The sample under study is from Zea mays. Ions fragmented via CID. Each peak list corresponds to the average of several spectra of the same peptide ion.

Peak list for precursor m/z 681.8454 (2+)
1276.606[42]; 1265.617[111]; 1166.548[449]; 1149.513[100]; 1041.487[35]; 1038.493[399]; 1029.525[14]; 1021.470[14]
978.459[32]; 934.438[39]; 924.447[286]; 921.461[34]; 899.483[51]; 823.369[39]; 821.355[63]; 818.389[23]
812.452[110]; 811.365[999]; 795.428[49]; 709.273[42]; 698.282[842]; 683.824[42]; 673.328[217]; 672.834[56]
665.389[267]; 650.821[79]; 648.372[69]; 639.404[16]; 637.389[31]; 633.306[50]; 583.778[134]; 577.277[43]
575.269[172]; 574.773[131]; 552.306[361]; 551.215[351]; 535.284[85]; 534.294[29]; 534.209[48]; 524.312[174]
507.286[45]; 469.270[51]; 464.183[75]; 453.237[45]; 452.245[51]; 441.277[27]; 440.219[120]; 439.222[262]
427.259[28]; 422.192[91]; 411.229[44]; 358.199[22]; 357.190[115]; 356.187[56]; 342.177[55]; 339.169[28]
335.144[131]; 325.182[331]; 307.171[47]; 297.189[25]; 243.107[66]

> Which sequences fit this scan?
PVQNLLFSEC(+57.02)R [0.99]

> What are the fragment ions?
* 243.11 = int(QN)
* 297.19 = a3
* 307.17 = b3-H2O
* 325.18 = b3
* 335.14 = y2
* 342.18 = int(VQN)
* 356.19 = int(QNL)
* 411.23 = a4
* 422.19 = b4-NH3
* 439.22 = b4
* 440.22 = b4 13C
* 464.18 = y3
* 469.27 = int(QNLL)
* 524.31 = a5
* 534.29 = b5-H2O
* 535.28 = b5-NH3
* 551.22 = y4
* 552.31 = b5
* 574.77 = y9-H2O^2+
* 575.27 = y9-NH3^2+
* 583.78 = y9^2+
* 633.31 = y10^2+
* 637.39 = a6
* 648.37 = b6-NH3
* 665.39 = b6
* 672.83 = prec-H2O^2+
* 673.33 = prec-NH3^2+
* 698.28 = y5
* 795.43 = b7-NH3
* 811.37 = y6
* 812.45 = b7
* 899.48 = b8
* 924.45 = y7
* 1021.47 = y8-NH3
* 1038.49 = y8
* 1149.51 = y9-NH3
* 1166.55 = y9
* 1265.62 = y10

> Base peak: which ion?
Identity of m/z 811.365: y6 - the last 6 residues (LFSECR), charge 1+.

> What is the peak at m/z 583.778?
The ion observed at m/z 583.778 is y9^2+. It represents the last 9 residues (QNLLFSECR), charge 2+.